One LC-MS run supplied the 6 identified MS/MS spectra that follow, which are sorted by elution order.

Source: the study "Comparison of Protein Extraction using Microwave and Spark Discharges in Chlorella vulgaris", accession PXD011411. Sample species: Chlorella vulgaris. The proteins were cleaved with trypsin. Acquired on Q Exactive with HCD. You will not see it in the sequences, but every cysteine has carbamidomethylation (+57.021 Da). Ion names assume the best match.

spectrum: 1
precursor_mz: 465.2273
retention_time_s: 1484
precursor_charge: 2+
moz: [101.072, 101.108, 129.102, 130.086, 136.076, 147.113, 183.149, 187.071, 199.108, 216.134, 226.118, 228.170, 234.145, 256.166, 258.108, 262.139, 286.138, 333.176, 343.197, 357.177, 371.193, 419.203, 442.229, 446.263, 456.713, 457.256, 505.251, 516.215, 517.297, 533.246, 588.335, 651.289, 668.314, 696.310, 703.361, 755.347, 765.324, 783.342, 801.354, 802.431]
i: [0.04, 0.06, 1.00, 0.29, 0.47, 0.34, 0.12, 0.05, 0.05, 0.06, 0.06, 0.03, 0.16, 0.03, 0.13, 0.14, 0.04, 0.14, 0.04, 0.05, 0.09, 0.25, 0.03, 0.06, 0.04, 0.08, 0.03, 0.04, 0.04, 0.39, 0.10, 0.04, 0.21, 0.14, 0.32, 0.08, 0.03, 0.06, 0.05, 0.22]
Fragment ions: 101.108 = Imm-K; 129.102 = y1-H2O; 130.086 = y1-NH3; 136.076 = Imm-Y; 147.113 = y1; 216.134 = y2-H2O; 234.145 = y2; 419.203 = b3; 456.713 = prec-NH3++; 505.251 = a4; 516.215 = b4-NH3; 533.246 = b4; 668.314 = a5; 696.310 = b5; 755.347 = a6; 765.324 = b6-H2O; 783.342 = b6
Putative peptide: RFDNYSK (98%)
Further peaks fit a co-eluting peptide: KVDAALADK, 2+, precursor 465.77. Ions: 228.170 = b2; 262.139 = y2; 333.176 = y3; 343.197 = b3; 446.263 = y4; 517.297 = y5; 588.335 = y6; 703.361 = y7; 802.431 = y8

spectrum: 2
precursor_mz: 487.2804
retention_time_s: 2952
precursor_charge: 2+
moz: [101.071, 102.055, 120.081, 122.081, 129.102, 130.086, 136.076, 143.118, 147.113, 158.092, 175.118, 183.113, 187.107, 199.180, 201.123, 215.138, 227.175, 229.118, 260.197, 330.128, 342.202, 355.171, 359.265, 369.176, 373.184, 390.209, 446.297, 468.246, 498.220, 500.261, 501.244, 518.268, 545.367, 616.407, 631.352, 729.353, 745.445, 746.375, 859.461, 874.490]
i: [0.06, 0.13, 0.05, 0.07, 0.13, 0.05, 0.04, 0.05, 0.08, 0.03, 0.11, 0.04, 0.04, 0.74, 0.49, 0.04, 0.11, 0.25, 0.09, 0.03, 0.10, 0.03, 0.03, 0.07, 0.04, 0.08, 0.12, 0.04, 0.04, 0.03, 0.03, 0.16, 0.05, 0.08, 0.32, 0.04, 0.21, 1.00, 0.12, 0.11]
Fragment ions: 102.055 = Imm-E; 129.102 = y1-H2O; 130.086 = y1-NH3; 147.113 = y1; 201.123 = a2; 215.138 = y4-NH3++; 229.118 = b2; 260.197 = y2; 330.128 = int. EEA; 359.265 = y3; 446.297 = y4; 545.367 = y5; 616.407 = y6; 745.445 = y7; 874.490 = y8
Putative peptide: VEEAVSVLK (99%)
Further peaks fit a co-eluting peptide: LIDLQNTR, 2+, precursor 486.78. Ions: 175.118 = y1; 227.175 = b2; 342.202 = b3; 390.209 = y3; 518.268 = y4; 631.352 = y5; 746.375 = y6; 859.461 = y7

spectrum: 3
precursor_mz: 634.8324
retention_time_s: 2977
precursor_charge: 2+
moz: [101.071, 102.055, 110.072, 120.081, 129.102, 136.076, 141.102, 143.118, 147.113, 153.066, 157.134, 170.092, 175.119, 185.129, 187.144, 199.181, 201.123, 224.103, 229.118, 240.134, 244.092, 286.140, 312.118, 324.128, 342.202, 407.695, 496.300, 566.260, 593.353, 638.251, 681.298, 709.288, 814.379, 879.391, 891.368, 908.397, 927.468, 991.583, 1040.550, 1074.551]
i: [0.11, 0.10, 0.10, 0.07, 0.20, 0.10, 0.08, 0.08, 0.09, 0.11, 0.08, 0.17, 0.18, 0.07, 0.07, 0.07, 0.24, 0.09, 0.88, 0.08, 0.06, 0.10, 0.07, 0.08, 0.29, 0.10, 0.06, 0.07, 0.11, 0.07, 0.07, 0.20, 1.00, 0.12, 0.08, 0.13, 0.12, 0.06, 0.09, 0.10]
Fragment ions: 101.071 = Imm-Q; 102.055 = Imm-E; 175.119 = y1; 201.123 = a2; 229.118 = b2; 244.092 = int. NE; 342.202 = b3; 407.695 = y7++; 814.379 = y7; 927.468 = y8; 1040.550 = y9
Putative peptide: VEIIPNEQGNR (90%)
Further peaks fit a co-eluting peptide: ADHAGEGAIGINNNNYNR, 3+, precursor 633.96. Ions: 324.128 = b3; 638.251 = b7; 709.288 = b8; 879.391 = b10; 908.397 = y7

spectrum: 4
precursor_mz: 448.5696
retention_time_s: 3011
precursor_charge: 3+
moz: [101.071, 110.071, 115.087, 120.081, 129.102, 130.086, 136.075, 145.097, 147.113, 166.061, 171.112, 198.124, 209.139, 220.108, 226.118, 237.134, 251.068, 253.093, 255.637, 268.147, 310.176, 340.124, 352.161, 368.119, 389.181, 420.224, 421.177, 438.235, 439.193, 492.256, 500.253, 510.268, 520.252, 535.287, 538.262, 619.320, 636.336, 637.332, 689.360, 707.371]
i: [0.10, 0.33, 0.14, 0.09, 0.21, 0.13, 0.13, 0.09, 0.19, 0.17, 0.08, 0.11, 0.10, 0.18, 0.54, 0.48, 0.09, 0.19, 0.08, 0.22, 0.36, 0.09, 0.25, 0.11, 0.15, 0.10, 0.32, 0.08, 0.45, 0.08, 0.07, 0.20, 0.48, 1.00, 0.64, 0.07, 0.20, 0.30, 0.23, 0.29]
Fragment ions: 101.071 = Imm-Q; 110.071 = Imm-H; 129.102 = y1-H2O; 130.086 = y1-NH3; 136.075 = Imm-Y; 147.113 = y1; 171.112 = int. VA; 198.124 = int. PQ-CO; 209.139 = a2; 226.118 = int. PQ; 237.134 = b2; 253.093 = int. HD; 268.147 = y4++; 310.176 = y2; 340.124 = int. HDS; 352.161 = b3; 389.181 = int. PQY; 420.224 = y3-H2O; 438.235 = y3; 439.193 = b4; 510.268 = a5; 520.252 = b5-H2O; 535.287 = y4; 538.262 = b5; 619.320 = b6-H2O; 636.336 = y5; 637.332 = b6; 689.360 = y6-H2O; 707.371 = y6
Putative peptide: VHDSVVATPQYK (99%)

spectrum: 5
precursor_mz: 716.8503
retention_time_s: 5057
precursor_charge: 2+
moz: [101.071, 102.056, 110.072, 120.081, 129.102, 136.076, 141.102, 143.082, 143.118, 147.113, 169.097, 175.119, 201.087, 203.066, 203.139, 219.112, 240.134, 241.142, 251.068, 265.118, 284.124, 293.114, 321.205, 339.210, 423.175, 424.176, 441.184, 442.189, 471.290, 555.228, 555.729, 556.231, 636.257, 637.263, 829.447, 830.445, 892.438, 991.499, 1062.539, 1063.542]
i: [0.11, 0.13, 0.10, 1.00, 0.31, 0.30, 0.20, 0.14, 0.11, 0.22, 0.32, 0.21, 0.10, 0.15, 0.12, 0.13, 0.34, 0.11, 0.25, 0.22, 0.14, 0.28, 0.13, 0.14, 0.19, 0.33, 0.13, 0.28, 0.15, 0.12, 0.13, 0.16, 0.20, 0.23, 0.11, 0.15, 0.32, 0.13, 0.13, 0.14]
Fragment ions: 102.056 = Imm-E; 129.102 = y1-H2O; 147.113 = y1; 203.066 = b2; 424.176 = b5-H2O; 442.189 = b5; 892.438 = y7; 991.499 = y8; 1062.539 = y9; 1063.542 = y9 isotope
Putative peptide: SDPAAVSWEETLK (90%)

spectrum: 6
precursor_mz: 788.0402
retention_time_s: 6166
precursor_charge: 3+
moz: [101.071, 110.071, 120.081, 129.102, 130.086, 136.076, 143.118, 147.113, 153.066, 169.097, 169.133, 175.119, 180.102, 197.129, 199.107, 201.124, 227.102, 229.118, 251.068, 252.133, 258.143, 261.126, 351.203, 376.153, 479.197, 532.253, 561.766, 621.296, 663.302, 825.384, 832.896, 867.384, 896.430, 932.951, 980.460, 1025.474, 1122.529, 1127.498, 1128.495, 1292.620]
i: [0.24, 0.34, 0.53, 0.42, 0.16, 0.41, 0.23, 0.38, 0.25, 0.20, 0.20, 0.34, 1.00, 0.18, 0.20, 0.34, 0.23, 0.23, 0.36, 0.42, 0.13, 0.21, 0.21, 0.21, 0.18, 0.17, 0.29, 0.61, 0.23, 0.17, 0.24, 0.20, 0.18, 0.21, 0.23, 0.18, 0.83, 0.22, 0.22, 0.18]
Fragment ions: 110.071 = Imm-H; 129.102 = y1-H2O; 130.086 = y1-NH3; 136.076 = Imm-Y; 147.113 = y1; 197.129 = b2-CH4SO; 201.124 = y4-NH3++; 258.143 = y5-H2O++; 261.126 = b2; 376.153 = b3; 479.197 = b8++; 561.766 = y10++; 825.384 = y7; 896.430 = y8; 1025.474 = y9; 1122.529 = y10; 1127.498 = b10; 1128.495 = b10 isotope; 1292.620 = y12
Putative peptide: LM(+15.99)DIDSEHLGIPEAEYDATVK (99%)